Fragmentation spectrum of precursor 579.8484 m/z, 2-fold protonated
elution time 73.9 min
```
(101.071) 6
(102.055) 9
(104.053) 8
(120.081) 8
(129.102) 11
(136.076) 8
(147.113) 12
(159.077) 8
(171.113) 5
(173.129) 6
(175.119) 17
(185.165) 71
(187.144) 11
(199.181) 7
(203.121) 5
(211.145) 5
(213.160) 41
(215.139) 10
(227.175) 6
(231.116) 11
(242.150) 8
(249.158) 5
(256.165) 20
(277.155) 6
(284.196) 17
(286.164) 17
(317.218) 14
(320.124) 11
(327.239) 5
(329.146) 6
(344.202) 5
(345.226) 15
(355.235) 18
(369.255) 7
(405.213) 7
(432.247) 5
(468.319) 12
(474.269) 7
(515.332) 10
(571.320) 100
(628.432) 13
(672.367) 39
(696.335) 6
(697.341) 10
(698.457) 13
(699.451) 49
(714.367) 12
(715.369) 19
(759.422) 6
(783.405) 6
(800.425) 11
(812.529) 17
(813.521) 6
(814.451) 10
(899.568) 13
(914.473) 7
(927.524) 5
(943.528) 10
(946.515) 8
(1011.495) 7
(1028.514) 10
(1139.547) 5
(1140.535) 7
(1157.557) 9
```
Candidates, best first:
- TGTSIAIINLR: fairly high, 90%
Modifications: none | Monoisotopic mass: 1157.6768 Da | Matched intensity: 14% | Bonds covered: 6 of 10 | Observed mass: 1157.682 Da | Order taken from the database: T1-G2, A6-I7, I8-L10
Fragment matches:
y1: 175.119
y4: 515.332
y6: 699.451
y7: 812.529
y8: 899.568
b2: 159.077
b4-H2O: 329.146
Probable second peptide in the scan: IVAALLENNQTPEGIR, charge 3, m/z 579.99; its peaks: b2 213.160, b3 284.196, y3 345.226, b4 355.235, b5 468.319, y4 474.269, y5 571.320, y6 672.367, y7 800.425, y8 914.473, y9 1028.514, y10 1157.557

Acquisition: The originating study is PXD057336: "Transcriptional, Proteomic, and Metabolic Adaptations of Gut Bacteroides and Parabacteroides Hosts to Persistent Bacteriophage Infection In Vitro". The peptides come from proteins digested with trypsin. How were the spectra acquired? On Orbitrap Exploris 480, using HCD.